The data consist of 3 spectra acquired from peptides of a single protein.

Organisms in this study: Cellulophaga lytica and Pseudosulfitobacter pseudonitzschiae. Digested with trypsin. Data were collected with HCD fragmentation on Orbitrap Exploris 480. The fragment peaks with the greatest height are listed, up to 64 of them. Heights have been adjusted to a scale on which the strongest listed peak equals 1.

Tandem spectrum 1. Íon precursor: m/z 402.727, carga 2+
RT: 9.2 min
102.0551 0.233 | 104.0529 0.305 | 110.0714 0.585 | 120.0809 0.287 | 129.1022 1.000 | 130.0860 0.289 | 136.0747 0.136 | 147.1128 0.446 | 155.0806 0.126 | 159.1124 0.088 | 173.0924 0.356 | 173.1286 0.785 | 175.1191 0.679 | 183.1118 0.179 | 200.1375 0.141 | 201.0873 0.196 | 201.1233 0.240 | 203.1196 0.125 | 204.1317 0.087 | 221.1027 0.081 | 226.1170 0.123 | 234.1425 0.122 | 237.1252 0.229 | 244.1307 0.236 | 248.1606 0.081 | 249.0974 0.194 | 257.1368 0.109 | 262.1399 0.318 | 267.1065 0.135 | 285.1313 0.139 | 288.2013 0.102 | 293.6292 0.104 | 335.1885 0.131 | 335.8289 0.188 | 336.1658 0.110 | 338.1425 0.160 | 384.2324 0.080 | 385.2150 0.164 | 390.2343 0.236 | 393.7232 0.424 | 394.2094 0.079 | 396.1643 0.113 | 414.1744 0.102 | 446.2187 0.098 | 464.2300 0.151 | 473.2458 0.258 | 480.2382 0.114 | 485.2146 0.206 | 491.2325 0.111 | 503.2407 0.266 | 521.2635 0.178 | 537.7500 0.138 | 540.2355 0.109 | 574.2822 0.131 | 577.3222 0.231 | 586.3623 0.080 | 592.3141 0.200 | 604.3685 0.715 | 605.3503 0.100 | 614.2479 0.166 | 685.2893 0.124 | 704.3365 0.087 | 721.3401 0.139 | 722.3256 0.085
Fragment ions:
102.06 immonium E
129.10 y1-H2O
130.09 y1-NH3
147.11 y1
200.14 a2
234.14 y2
335.19 y3
393.72 precursor-H2O++
394.21 precursor-NH3++
446.22 y4-H2O
464.23 y4
Proposed peptide: QVLETSK
Conf.: 0.99

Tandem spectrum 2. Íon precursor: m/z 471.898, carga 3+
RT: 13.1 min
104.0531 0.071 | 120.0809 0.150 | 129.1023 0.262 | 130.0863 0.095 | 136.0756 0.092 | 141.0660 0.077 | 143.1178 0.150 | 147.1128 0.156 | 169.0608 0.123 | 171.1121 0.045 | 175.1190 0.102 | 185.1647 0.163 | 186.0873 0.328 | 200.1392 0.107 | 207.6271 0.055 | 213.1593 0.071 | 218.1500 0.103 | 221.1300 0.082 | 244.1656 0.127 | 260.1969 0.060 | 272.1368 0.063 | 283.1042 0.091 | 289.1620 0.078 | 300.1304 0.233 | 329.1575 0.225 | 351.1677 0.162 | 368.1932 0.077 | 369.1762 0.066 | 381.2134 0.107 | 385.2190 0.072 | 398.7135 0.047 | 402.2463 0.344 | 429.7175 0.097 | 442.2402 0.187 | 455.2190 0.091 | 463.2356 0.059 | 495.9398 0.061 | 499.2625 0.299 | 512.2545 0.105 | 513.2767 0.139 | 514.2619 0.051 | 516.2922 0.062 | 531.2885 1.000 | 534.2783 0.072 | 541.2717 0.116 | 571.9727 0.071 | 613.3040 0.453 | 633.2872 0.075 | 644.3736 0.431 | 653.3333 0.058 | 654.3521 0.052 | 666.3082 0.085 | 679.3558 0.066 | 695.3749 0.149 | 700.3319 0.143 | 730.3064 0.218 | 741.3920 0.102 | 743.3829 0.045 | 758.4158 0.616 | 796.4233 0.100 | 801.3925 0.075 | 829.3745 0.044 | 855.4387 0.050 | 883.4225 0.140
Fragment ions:
104.05 immonium M
129.10 y1-H2O
130.09 y1-NH3
136.08 immonium Y
147.11 y1
200.14 y2-H2O
218.15 y2
329.16 b3
381.21 y3
442.24 b4
499.26 b5
512.25 y4
613.30 b6
700.33 y6
801.39 b8
Proposed peptide: RGDIGNTSTMYAK
Conf.: 0.99
Looks chimeric with: ANNIELNR (2+), giving y1 175.12, b2 186.09, y2 289.16, b3 300.13, y3 402.25, y4 531.29, y5 644.37, y6 758.42

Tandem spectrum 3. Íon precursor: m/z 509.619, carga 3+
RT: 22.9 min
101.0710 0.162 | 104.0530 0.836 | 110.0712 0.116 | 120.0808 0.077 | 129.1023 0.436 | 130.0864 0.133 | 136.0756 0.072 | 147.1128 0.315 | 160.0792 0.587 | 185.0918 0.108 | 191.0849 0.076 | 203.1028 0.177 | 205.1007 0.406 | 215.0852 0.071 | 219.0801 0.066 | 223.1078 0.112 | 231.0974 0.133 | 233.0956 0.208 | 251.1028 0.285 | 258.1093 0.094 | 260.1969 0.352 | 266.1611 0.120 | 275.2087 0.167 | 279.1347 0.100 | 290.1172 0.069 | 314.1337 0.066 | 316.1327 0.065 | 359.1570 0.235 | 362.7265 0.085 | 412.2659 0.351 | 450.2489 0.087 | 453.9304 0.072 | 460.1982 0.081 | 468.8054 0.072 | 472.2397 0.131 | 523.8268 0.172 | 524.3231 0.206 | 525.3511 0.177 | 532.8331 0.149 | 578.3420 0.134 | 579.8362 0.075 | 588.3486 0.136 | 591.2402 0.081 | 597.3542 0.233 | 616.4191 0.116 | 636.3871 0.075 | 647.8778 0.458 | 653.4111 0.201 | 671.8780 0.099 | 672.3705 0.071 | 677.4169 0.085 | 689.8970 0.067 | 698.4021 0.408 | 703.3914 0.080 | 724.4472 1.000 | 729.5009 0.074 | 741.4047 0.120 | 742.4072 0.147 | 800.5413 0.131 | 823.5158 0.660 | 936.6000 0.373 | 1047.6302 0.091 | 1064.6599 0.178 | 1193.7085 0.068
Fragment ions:
101.07 immonium Q
104.05 immonium M
110.07 immonium H
129.10 y1-H2O
130.09 y1-NH3
147.11 y1
185.09 TT-H2O internal
203.10 TT internal
205.10 a2
215.09 b2-H2O
231.10 TE internal
233.10 b2
258.11 EQ internal
266.16 HK internal
275.21 y2
316.13 b3-H2O
359.16 TEQ internal
362.73 y6++
412.27 y3
450.25 AQIH internal
468.81 y8++
472.24 TEQL internal
524.32 y9-NH3++
525.35 y4
532.83 y9++
588.35 y10-H2O++
591.24 b5
597.35 y10++
636.39 y5-NH3
647.88 y11++
653.41 y5
698.40 y12++
724.45 y6
823.52 y7
936.60 y8
1047.63 y9-NH3
1064.66 y9
1193.71 y10
Proposed peptide: MTTEQLVAQIHKK
Conf.: 0.99

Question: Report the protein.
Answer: Orotidine 5'-phosphate decarboxylase (pyrF, F0RI96, Cellulophaga lytica).

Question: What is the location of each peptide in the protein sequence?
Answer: MTTEQLVAQIHKK (1-13), RGDIGNTSTMYAK (97-109), QVLETSK (169-175).

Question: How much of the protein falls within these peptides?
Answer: 33 out of 273 residues (12%).